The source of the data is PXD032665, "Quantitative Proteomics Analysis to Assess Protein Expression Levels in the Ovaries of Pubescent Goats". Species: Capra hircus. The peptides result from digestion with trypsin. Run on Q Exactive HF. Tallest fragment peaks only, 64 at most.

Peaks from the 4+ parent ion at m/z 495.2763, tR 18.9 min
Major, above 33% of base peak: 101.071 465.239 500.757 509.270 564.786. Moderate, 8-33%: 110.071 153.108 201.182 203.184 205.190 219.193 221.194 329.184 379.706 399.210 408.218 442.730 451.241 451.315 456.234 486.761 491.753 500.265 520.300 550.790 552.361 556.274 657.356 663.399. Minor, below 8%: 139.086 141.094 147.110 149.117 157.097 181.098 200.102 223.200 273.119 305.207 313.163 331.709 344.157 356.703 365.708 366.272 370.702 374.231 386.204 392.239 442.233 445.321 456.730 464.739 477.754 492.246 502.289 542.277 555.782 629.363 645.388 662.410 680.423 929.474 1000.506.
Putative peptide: (+304.21)-SQHTGNAQVAQTK(+304.21), near certain, 99%
Modified residues: an iTRAQ 8-plex tag on the N-terminus and an iTRAQ 8-plex tag on K13
Elemental formula: C69[13C]14H140N26[15N]2O27
Theoretical neutral mass: 1977.0853 Da
Error: -4.7 ppm
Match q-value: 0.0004
Source protein: ATP-dependent RNA helicase (DDX1, A0A452E6Q6)
Location: 269-281
Species: Capra hircus
Matched peaks:
y(1) 451.315
y(2) 552.361
y(3) 680.423
b(1) 392.239
b(2) 520.300
b(3) 657.356
b(3)++ 329.184
b(4)++ 379.706
b(5)++ 408.218
b(6) 929.474
b(6)++ 465.239
b(7) 1000.506
b(7)++ 500.757
b(8)++ 564.786
y(3)-H2O 662.410
y(3)-NH3 663.399
y(3)-H2O++ 331.709
b(2)-H2O 502.289
b(4)-H2O++ 370.702
b(5)-H2O++ 399.210
b(6)-H2O++ 456.234
b(6)-NH3++ 456.730
b(7)-H2O++ 491.753
b(7)-NH3++ 492.246
b(8)-H2O++ 555.782
b(8)-NH3++ 556.274
a(3) 629.363
internal-AQ 200.102
internal-TGN 273.119
internal-TGNA 344.157
Q immonium 101.071
H immonium 110.071